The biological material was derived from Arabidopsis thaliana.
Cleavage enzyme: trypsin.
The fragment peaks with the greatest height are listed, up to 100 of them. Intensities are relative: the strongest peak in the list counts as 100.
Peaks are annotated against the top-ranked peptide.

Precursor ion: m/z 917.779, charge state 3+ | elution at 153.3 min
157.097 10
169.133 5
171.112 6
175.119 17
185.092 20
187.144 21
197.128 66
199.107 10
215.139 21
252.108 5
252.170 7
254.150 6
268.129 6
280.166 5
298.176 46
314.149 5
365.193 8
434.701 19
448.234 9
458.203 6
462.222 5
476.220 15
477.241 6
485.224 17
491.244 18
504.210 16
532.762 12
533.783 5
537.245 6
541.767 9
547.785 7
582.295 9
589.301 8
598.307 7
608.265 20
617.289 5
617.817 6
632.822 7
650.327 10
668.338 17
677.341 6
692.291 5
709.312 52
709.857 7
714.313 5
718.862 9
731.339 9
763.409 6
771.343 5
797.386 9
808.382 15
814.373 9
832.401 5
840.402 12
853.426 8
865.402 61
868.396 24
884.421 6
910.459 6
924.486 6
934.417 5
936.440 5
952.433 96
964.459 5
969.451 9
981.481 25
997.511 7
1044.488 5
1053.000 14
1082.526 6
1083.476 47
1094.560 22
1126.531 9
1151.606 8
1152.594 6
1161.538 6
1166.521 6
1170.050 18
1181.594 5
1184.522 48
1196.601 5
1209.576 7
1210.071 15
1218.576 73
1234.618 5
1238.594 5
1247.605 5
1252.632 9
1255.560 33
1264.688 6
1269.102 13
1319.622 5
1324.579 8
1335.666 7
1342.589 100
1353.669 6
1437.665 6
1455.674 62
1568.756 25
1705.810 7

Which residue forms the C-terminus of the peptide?
Arginine, R.

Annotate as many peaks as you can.
y1 +R 175.119
y3 +C[Carbamidomethyl]L 448.234
y4 +C[Carbamidomethyl] 608.265
y5 +T 709.312
y6 +V 808.382
y7 +G 865.402
y8 +S 952.433
y9 +M 1083.476
y10 +T 1184.522
y11 +A 1255.560
y12 +S 1342.589
y13 +I 1455.674
y14 +L 1568.756
y15 +H 1705.810
y19²⁺ 1053.000
y20²⁺ +F 1126.531
y21²⁺ +S 1170.050
y22²⁺ +P 1218.576
y23²⁺ +T 1269.102
y24²⁺ +T 1319.622
b2 +LT 215.139
y5-NH3 692.291
y8-H2O 934.417
y10-H2O 1166.521
y12-H2O 1324.579
y13-H2O 1437.665
y19-NH3²⁺ 1044.488
y21-NH3²⁺ 1161.538
y22-H2O²⁺ 1209.576
y22-NH3²⁺ 1210.071
b2-H2O 197.128
b3-H2O 298.176
a2 187.144
int. GV 157.097
int. TP-CO 171.112
int. PS 185.092
int. TP 199.107
int. NH 252.108
int. LNH 365.193
int. PSFGD 504.210
int. PSFGDL 617.289

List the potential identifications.
1. LTTPSFGDLNHLISATMSGVTC[Carbamidomethyl]C[Carbamidomethyl]LR (almost certain)

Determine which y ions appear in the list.
y1, y3, y4, y5, y6, y7, y8, y9, y10, y11, y12, y13, y14, y15, y19, y20, y21, y22, y23 and y24.

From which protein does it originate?
Tubulin beta-6 chain (TUBB6, P29514), residues 217 to 241; number of other genes with the same peptide: 6.